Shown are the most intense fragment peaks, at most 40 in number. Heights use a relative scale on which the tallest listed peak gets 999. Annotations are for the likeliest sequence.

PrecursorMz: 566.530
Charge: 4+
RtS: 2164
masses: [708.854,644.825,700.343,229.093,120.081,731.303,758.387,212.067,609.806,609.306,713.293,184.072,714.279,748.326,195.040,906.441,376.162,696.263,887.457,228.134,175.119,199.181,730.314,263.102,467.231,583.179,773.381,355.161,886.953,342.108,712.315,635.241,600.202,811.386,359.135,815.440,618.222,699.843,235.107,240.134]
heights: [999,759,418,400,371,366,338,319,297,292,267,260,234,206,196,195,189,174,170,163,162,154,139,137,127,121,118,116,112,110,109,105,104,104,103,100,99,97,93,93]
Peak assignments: 175.119 = y1, 609.306 = y9^2, 644.825 = y10^2, 708.854 = y11^2, 758.387 = y12^2, 886.953 = y15^2, 229.093 = b2, 376.162 = b3, 635.241 = b6, 748.326 = b7, 699.843 = y11-H2O^2, 700.343 = y11-NH3^2, 212.067 = b2-NH3, 359.135 = b3-NH3, 618.222 = b6-NH3, 730.314 = b7-H2O, 731.303 = b7-NH3, 228.134 = internal-VQ, 235.107 = internal-FN[Deamidated]-CO, 263.102 = internal-FN[Deamidated], 120.081 = imm F, 609.806 = y9^2 13C, 887.457 = y15^2 13C
Sequences that fit:
1) NNFN[Deamidated]GSLVQASYQHEELRR (0.80)
2) NNFNGSLVQASYQHEELRR as its M+1 isotope (0.10)
Protein match: Thyrotropin-releasing hormone-degrading ectoenzyme (TRHDE, Q9UKU6)
Taxon: Homo sapiens

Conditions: Taxonomy: Homo sapiens. The peptides result from digestion with trypsin. Fragmentation used: HCD.